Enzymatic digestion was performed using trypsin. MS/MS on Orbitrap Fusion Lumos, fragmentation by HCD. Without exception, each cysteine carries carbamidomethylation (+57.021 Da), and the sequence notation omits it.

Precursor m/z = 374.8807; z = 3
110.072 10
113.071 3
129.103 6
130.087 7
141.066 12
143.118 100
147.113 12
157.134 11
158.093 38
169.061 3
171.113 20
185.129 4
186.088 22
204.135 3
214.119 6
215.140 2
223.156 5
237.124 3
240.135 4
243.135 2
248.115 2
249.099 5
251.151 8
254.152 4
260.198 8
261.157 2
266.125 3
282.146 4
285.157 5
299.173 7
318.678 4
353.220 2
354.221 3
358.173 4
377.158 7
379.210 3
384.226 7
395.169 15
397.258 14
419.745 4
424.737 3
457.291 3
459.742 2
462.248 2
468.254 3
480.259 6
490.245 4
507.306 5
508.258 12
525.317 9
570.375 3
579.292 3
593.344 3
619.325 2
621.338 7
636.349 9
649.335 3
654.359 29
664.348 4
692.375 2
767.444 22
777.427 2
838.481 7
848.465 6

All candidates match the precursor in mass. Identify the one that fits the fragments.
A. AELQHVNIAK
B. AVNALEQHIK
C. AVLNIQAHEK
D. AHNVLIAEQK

B
b and y ions matched: 2 for A, 11 for B, 2 for C and 3 for D.

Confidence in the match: 0.99
Annotation: 143.12: a2+; 158.09: int(NA-CO); 654.36: y5+; 767.44: y6+; 186.09: int(NA); 171.11: b2+; 395.17: int(EQH); 397.26: y3+; 147.11: y1+; 157.13: int(AL-CO); 110.07: imm. H; 636.35: y5-H2O+; 525.32: y4+; 251.15: int(HI); 260.20: y2+; 299.17: int(NAL); 130.09: y1-NH3+; 377.16: int(EQH-H2O); 838.48: y7+; 384.23: y6++; 129.10: y1-H2O+; 214.12: int(VN); 285.16: b3+; 507.31: y4-H2O+; 223.16: int(HI-CO); 419.75: y7++; 185.13: int(AL); 318.68: y5-H2O++; 266.13: int(QH); 379.21: int(QHI); 468.25: y8-NH3++; 243.14: int(LE); 215.14: int(LE-CO)